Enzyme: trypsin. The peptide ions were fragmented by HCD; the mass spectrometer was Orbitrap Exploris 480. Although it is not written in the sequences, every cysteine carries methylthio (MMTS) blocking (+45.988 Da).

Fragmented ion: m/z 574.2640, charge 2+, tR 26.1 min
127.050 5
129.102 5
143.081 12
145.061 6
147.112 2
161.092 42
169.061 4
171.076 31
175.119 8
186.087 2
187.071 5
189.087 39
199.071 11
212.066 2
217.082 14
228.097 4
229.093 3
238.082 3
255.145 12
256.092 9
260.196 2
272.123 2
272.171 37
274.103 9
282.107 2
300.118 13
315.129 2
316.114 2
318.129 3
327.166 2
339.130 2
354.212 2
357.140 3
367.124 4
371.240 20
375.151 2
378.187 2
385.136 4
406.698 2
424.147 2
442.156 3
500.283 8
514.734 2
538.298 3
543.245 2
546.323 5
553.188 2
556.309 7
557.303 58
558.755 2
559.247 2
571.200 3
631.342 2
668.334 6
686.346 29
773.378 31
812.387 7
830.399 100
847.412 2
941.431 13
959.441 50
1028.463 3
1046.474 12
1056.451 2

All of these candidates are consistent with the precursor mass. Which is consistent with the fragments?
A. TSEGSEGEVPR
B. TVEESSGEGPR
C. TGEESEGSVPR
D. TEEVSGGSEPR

Answer: A, TSEGSEGEVPR. Looking at matched b and y ions, we get 13 for A, 3 for B, 4 for C and 3 for D.

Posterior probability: 99%
Assignments:
ion	m/z
y8	830.399
y5	557.303
y9	959.441
a2	161.092
b2	189.087
y2	272.171
y7	773.378
b2-H2O	171.076
y6	686.346
y3	371.240
int SE	217.082
b3-H2O	300.118
y9-H2O	941.431
y2-NH3	255.145
y10	1046.474
int SE-H2O	199.071
int SEG-H2O	256.092
int SEG	274.103
y1	175.119
y4	500.283
y8-H2O	812.387
y6-H2O	668.334
int GS	145.061
int GS-H2O	127.050
int EG	187.071
int EG-H2O	169.061
b4-H2O	357.140
y10-H2O	1028.463
b3	318.129
y7-H2O++	378.187
y8-H2O++	406.698
y3-NH3	354.212
y10-H2O++	514.734
int EGE	316.114
b4	375.151